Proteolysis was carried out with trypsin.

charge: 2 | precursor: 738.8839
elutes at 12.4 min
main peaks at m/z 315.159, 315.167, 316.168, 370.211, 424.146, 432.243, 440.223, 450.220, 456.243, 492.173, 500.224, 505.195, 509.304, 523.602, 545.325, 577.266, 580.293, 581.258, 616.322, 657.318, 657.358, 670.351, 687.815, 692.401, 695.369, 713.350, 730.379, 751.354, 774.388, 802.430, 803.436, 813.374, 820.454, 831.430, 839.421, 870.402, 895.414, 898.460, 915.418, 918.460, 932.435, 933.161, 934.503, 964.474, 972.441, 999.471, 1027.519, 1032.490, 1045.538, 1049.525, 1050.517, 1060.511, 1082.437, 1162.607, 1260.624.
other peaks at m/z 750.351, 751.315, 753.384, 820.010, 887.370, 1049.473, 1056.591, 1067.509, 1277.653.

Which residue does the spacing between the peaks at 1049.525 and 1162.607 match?
Gap: 113.082 | Match: leucine or isoleucine (L/I) | Residue mass: 113.084

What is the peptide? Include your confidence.
SLNLDNQFIGVEK
Posterior probability: 0.99

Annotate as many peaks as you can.
ion	m/z
b3	315.167
y4	432.243
LNLD internal	456.243
y5	545.325
b6	657.318
y6	692.401
y12(2+)	695.369
prec-NH3(2+)	730.379
y7-NH3	803.436
y7	820.454
b8-NH3	915.418
b8	932.435
y8	934.503
b9-H2O	1027.519
y9-NH3	1032.490
b9	1045.538
y9	1049.525
y10	1162.607